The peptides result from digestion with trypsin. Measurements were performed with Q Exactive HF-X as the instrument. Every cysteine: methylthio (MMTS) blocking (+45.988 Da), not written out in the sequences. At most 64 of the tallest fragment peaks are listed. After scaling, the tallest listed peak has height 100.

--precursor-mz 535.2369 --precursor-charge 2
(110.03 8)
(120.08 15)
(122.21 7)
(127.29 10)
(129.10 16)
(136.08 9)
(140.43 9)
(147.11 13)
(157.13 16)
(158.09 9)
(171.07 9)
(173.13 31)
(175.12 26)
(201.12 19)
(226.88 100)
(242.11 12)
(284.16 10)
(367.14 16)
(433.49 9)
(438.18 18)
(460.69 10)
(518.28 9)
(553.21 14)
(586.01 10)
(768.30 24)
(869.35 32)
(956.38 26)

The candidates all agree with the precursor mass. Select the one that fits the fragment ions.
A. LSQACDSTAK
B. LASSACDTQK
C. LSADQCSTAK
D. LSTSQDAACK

Option D, LSTSQDAACK. Matches among the b and y ions: 4 for A, 2 for B, 4 for C and 8 for D.

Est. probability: 99%
Fragment matches: 869.35 y8; 173.13 a2; 956.38 y9; 768.30 y7; 201.12 b2; 438.18 y4; 129.10 y1-H2O; 367.14 y3; 553.21 y5; 147.11 y1; 284.16 b3-H2O